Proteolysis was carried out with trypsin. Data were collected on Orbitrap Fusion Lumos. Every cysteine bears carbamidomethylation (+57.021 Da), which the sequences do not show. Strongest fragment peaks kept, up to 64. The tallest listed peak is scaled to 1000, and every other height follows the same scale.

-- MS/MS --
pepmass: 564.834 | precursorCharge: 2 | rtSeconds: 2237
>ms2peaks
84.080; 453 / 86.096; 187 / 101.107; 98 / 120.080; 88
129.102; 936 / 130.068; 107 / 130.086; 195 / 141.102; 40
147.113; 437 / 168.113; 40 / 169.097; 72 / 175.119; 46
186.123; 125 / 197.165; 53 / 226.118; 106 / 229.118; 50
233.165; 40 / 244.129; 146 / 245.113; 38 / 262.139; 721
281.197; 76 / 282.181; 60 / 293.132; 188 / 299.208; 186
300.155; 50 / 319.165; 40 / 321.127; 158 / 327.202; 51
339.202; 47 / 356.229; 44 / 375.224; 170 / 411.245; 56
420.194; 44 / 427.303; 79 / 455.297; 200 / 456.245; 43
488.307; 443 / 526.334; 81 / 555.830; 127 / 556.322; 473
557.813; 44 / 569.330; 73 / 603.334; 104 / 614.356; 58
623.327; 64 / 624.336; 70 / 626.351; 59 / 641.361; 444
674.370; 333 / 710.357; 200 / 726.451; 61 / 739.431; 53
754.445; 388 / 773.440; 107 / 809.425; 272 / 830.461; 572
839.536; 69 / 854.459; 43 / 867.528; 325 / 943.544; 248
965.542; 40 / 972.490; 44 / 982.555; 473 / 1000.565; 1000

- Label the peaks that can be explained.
  84.080 -> immonium K-NH3, 86.096 -> immonium L/I, 101.107 -> a1, 129.102 -> y1-H2O, 130.086 -> y1-NH3, 147.113 -> y1, 168.113 -> b2-H2O, 169.097 -> b2-NH3, 186.123 -> b2, 229.118 -> DL internal, 244.129 -> y2-H2O, 245.113 -> y2-NH3, 262.139 -> y2, 281.197 -> b3-H2O, 282.181 -> b3-NH3, 299.208 -> b3, 300.155 -> ADL internal, 327.202 -> GLGV internal, 339.202 -> b4-NH3, 356.229 -> b4, 375.224 -> y3, 427.303 -> a5, 455.297 -> b5, 488.307 -> y4, 526.334 -> b6, 555.830 -> parent-H2O^2, 556.322 -> parent-NH3^2, 603.334 -> y5, 624.336 -> b7-NH3, 641.361 -> b7, 674.370 -> y6, 726.451 -> a8, 754.445 -> b8, 773.440 -> y7, 830.461 -> y8, 839.536 -> a9, 867.528 -> b9, 943.544 -> y9, 982.555 -> b10, 1000.565 -> y10

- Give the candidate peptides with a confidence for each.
  KGLGVADLLDK
Est. probability: 0.99